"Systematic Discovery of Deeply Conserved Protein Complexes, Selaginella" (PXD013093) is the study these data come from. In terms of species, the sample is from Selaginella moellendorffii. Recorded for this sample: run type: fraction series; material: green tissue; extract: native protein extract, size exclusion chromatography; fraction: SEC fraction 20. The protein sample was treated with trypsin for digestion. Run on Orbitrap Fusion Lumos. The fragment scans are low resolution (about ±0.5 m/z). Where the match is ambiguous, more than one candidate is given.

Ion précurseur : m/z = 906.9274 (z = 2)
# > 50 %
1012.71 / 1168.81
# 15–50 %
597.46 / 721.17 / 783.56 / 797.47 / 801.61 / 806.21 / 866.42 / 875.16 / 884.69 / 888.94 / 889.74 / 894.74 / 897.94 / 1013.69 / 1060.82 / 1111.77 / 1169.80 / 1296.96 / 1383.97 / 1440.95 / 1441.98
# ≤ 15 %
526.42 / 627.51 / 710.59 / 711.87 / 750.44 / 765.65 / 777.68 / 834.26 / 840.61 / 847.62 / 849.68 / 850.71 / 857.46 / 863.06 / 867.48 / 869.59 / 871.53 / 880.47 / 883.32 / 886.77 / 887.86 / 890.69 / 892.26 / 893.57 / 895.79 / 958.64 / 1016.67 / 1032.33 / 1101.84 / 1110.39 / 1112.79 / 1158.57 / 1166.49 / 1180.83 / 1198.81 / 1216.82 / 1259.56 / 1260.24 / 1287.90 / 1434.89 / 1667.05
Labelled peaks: y4 at 526.42, y5 at 597.46, y6 at 710.59, y7 at 797.47, y9 at 1012.71, y10 at 1111.77, y11 at 1168.81, y12 at 1296.96, y13 at 1383.97, y14 at 1440.95, y14++ at 721.17, y15++ at 777.68, y16++ at 806.21, y17++ at 849.68, b9 at 801.61, b11 at 1016.67, b13 at 1216.82, b14 at 1287.90, b15 at 1434.89, b17 at 1667.05, b7-H2O at 627.51, b9-H2O at 783.56, b10-H2O at 884.69, b13-H2O at 1198.81, y9 M+1 at 1013.69, y10 M+1 at 1112.79, y11 M+1 at 1169.80, y14 M+1 at 1441.98
Proposed peptide: DSGIGSQGVTNSIAM[+15.9949]MTK
P(correct): 65%
Next best: DSGIGSQGVTNSIAMM[+15.9949]TK (30%)
Positional isomers that this scan does not fully resolve.
Protein: NADP-dependent glyceraldehyde-3-phosphate dehydrogenase (SELMODRAFT_270375, D8QWI7); Organism: Selaginella moellendorffii